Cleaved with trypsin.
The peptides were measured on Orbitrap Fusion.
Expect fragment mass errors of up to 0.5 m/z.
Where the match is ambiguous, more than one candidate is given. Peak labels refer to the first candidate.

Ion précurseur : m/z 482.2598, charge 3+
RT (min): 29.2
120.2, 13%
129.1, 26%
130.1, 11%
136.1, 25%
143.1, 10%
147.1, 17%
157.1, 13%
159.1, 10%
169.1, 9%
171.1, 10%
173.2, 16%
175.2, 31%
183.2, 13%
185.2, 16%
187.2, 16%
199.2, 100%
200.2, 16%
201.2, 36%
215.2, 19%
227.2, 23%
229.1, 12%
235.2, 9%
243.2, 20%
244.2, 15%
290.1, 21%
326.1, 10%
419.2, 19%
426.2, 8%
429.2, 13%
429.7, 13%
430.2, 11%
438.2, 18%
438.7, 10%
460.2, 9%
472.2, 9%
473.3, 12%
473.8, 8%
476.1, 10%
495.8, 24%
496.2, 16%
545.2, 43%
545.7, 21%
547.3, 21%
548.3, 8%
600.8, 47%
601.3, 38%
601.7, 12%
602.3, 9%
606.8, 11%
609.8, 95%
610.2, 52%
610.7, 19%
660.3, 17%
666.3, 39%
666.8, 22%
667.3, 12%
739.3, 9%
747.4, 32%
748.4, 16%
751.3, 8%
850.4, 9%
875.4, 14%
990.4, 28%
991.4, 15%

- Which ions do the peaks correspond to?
  157.1 y1-H2O | 175.2 y1 | 199.2 a2 | 227.2 b2 | 290.1 y2 | 419.2 y3 | 438.2 y7 2+ | 495.8 y8 2+ | 545.2 y9 2+ | 547.3 y4 | 548.3 y4 isotope | 600.8 y10-H2O 2+ | 609.8 y10 2+ | 660.3 y5 | 666.3 y11 2+ | 747.4 y6 | 748.4 y6 isotope | 875.4 y7 | 990.4 y8 | 991.4 y8 isotope

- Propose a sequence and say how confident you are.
  1. IIEVDQSLKEDR 0.99

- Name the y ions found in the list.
  y1, y2, y3, y4, y5, y6, y7, y8, y9, y10 and y11.

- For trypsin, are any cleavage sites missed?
  Cleavage did not occur after K9; the total is 1.